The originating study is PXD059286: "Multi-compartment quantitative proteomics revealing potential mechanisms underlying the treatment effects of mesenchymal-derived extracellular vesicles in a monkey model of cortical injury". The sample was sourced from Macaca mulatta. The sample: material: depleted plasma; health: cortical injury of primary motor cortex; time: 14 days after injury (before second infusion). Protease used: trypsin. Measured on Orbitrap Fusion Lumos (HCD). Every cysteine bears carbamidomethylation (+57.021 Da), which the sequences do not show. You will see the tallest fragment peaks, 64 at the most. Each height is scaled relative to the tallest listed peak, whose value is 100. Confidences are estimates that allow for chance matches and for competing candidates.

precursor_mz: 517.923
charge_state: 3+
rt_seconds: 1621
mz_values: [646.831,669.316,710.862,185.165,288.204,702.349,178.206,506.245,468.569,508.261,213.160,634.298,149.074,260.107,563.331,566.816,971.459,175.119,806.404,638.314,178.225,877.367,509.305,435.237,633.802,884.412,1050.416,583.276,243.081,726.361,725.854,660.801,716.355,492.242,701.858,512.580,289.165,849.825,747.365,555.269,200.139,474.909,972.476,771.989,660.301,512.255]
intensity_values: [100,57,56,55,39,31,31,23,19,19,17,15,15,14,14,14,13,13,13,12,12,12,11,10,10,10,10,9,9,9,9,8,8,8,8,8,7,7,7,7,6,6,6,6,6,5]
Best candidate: MQCDRGQLKYPR
Reliability: high
Other possibilities: none found
Monoisotopic mass: 1550.7446 Da; Explained intensity: 37%; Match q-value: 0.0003; Protein match: Coagulation factor XIII B chain (F13B, F6XAB8); Measured neutral mass: 1550.747 Da; Residues whose order the peaks leave open: R5-L8, Y10-P11
Explained peaks: 175.119 y1+, 243.081 b2-NH3+, 260.107 b2+, 435.237 y3+, 509.305 y8++, 563.331 y4+, 566.816 y9++, 638.314 y10-NH3++, 646.831 y10++, 701.858 y11-H2O++, 702.349 y11-NH3++, 710.862 y11++